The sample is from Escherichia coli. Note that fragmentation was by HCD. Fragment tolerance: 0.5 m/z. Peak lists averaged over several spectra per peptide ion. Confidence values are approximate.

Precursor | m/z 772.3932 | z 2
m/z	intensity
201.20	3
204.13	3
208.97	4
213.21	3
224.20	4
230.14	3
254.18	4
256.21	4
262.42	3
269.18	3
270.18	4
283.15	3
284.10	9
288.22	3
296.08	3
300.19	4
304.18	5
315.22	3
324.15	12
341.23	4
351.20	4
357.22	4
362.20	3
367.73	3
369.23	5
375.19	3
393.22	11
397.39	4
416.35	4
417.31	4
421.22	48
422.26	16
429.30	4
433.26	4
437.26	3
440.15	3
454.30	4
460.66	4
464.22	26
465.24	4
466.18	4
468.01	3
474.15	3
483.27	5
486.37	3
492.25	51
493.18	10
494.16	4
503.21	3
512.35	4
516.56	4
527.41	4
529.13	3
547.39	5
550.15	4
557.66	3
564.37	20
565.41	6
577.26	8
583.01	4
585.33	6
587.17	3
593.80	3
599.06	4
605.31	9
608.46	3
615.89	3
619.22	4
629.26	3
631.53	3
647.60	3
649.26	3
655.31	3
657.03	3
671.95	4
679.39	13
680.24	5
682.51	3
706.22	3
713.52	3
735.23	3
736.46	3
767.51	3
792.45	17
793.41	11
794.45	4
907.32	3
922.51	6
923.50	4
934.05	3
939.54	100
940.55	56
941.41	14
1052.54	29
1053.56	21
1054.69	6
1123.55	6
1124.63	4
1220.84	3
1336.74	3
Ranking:
1. Q(pyro)PDPAIFLDFLER	high
Modified residues: cyclisation to pyroglutamate on Q1; Intensity explained: 65%; Bonds covered: 9 of 12; Source protein: Probable iron export ATP-binding protein FetA (fetA, P77279); Location: 111-123; Order not fixed by the main ion series: Q1-D3, E12-R13
Annotated peaks:
* 304.18 = y2
* 417.31 = y3
* 564.37 = y4
* 679.39 = y5
* 792.45 = y6
* 939.54 = y7
* 1052.54 = y8
* 1123.55 = y9
* 324.15 = b3
* 421.22 = b4
* 492.25 = b5
* 605.31 = b6
* 922.51 = y7-NH3
* 474.15 = b5-H2O
* 296.08 = a3
* 393.22 = a4
* 464.22 = a5
* 577.26 = a6
* 422.26 = b4 13C
* 493.18 = b5 13C
* 565.41 = y4 13C
* 680.24 = y5 13C
* 793.41 = y6 13C
* 923.50 = y7-NH3 13C
* 940.55 = y7 13C
* 1053.56 = y8 13C
* 1124.63 = y9 13C